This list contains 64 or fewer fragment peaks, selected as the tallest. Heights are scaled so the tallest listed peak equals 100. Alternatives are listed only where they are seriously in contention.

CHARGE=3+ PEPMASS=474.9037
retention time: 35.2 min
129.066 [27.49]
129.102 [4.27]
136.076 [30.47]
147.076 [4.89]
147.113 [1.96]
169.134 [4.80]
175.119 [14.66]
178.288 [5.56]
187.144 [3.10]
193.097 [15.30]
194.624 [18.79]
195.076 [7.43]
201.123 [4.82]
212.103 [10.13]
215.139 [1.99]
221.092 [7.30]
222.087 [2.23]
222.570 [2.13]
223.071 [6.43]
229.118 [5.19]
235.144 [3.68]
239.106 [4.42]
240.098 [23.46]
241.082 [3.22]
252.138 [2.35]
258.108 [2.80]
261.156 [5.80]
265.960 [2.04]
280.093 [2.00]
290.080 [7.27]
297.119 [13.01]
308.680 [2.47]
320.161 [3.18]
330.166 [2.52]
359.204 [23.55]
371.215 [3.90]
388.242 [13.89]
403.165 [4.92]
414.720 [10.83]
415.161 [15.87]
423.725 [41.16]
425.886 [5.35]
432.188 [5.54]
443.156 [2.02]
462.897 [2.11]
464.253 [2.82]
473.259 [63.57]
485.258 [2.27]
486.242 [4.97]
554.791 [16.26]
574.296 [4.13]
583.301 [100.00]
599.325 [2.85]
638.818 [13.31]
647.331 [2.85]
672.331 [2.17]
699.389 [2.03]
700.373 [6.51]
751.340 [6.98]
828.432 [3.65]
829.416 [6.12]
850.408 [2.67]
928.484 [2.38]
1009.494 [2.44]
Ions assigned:
imm(Y)	136.08
y1	175.12
internal TL-CO	187.14
internal GY-CO	193.10
y3++	194.62
internal VE-CO	201.12
internal TL	215.14
internal GY	221.09
internal VE	229.12
b2-H2O	240.10
b2-NH3	241.08
y4++	252.14
b2	258.11
b3-H2O	297.12
y5++	308.68
internal GYV	320.16
internal VET	330.17
y6++	359.20
y3-NH3	371.22
y3	388.24
y7-H2O++	414.72
y7++	423.73
y8-H2O++	464.25
y8++	473.26
y4-H2O	485.26
y4-NH3	486.24
y9++	554.79
y10-H2O++	574.30
y10++	583.30
y5-NH3	599.33
y11-NH3++	638.82
y11++	647.33
y6-H2O	699.39
y6-NH3	700.37
y7-H2O	828.43
y7-NH3	829.42
y8-NH3	928.48
Candidates:
#1 EQGYVETLDGRR | 99%
Elemental formula: C59H95N19O22 | Explained intensity: 76% | Organism: Escherichia coli | Order taken from the database: G10-R11

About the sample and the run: Sample from Escherichia coli. The sample: run type: fraction series; strain: K12; material: affinity pull-down eluate from cell lysate; genotype: SPA-tagged rpoB; treatment: anti-FLAG pull-down, bait RpoB; extract: sulfo-SDA crosslinked tryptic peptides, peptide size exclusion fraction; fraction: SEC fraction 11. Proteins were subjected to digestion with trypsin. Instrument of acquisition: Orbitrap Fusion Lumos.